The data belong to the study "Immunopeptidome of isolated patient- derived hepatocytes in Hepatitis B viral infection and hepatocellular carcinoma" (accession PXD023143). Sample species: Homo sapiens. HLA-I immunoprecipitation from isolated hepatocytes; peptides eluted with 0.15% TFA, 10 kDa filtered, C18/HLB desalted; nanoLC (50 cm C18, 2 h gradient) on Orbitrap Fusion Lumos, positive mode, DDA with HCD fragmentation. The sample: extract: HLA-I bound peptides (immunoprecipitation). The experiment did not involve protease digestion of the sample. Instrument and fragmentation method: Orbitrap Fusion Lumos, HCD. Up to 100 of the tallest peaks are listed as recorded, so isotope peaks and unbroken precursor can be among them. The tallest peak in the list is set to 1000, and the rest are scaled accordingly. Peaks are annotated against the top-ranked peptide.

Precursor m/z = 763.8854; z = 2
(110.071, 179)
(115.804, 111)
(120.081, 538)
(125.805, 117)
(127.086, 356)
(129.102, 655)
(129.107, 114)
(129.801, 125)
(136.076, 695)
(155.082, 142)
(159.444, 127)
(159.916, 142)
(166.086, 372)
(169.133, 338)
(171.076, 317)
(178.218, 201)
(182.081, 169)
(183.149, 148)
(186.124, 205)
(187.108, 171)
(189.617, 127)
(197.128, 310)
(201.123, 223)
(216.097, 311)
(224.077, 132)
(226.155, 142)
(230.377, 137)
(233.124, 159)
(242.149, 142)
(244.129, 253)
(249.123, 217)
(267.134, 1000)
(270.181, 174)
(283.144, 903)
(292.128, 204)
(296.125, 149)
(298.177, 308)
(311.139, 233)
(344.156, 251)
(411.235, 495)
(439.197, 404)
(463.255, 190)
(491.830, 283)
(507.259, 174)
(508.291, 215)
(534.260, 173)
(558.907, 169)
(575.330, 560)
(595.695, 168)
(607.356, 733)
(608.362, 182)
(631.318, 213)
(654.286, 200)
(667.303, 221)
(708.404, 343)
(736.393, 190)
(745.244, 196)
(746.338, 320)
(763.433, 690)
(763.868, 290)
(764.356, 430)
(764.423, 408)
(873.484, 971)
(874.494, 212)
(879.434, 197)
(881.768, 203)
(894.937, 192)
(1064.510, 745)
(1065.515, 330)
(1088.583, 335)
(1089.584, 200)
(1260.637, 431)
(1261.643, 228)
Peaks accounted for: 166.086 y1, 267.134 y2, 463.255 y4, 873.484 y8, 1088.583 y10, 311.139 b2, 439.197 b3, 654.286 b5, 879.434 b7, 1064.510 b9, 1260.637 b11, 249.123 y2-H2O, 283.144 a2, 169.133 int PV-CO, 197.128 int PV, 201.123 int VT, 216.097 int QS, 226.155 int PK, 292.128 int YQ, 298.177 int PVT, 344.156 int QSQ, 411.235 int PKNA, 607.356 int PKNAPV, 120.081 immonium F, 136.076 immonium Y, 608.362 int PKNAPV iso1, 874.494 y8 iso1, 1065.515 b9 iso1, 1089.584 y10 iso1, 1261.643 b11 iso1
ID: FYQSQPKNAPVTF
Confidence: almost certain, 99%
Modified residues: none | Elemental formula: C72H103N17O20 | Precursor mass error: -0.2 ppm | Bond coverage: 7 of 12 | Measured neutral mass: 1525.756 Da | Stretches of unproven order: F1-Y2, S4-Q5, P6-K7, N8-A9, P10-V11